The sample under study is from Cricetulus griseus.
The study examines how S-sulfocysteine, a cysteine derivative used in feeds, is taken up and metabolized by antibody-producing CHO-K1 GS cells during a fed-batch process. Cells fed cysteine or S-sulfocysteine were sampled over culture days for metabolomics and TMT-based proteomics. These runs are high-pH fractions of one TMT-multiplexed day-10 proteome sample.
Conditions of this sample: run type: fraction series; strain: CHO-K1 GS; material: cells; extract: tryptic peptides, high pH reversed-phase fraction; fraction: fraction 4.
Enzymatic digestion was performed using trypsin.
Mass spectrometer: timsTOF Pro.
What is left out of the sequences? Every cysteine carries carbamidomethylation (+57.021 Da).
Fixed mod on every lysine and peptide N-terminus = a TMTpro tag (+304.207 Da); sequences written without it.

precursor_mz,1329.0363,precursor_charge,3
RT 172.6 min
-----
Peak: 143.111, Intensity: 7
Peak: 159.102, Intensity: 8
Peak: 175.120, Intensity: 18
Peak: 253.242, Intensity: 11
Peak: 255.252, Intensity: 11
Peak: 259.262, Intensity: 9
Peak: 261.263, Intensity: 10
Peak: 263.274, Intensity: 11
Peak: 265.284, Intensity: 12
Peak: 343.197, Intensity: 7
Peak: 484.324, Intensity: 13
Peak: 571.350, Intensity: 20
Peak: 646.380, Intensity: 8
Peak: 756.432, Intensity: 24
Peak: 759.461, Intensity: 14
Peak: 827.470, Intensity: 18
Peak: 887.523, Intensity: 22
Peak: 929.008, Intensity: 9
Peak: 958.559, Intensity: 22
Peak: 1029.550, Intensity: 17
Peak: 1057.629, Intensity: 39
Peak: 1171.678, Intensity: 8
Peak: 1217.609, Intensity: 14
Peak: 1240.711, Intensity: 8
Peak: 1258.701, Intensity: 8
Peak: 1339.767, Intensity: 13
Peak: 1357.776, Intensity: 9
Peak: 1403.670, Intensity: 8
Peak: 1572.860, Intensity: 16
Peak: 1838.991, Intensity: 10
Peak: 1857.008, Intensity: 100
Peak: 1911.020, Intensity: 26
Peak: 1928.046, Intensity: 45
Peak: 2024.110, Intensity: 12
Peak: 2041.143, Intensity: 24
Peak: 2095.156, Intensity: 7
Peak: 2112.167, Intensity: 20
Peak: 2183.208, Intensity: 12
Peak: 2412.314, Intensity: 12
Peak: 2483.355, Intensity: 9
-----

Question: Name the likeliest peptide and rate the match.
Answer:
1. AQAALQAVNSVQSGNLALAASAAAVDAGMAMAGQSPVLR	confident

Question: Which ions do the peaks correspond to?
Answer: 1857.008 [b16]; 1928.046 [b17]; 1057.629 [b8]; 1911.020 [b17-NH3]; 756.432 [y7]; 2041.143 [b18]; 958.559 [b7]; 887.523 [b6]; 571.350 [y5]; 2112.167 [b19]; 175.120 [y1]; 827.470 [y8]; 1029.550 [y10]; 1572.860 [b13]; 759.461 [b5]; 1217.609 [y12]; 1339.767 [b11-H2O]; 484.324 [y4]; 2024.110 [b18-NH3]; 2183.208 [b20]; 2412.314 [b23]; 1838.991 [b16-H2O]; 1357.776 [b11]; 2483.355 [b24]; 1403.670 [y14]; 1171.678 [b9]; 646.380 [b4]; 1258.701 [b10]; 343.197 [internal-LAAS]; 2095.156 [b19-NH3]

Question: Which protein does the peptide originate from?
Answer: Polypyrimidine tract-binding protein 1 (LOC113838085, A0A8C2LBW3), residues 146 to 184; the same sequence is also encoded elsewhere (other genes: 5).

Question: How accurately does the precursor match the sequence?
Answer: A theoretical m/z of 1329.0355 puts the error at +0.6 ppm.

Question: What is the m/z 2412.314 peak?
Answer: The identity of the m/z 2412.314 peak is b23: the first 23 residues (AQAALQAVNSVQSGNLALAASAA), charge 1+.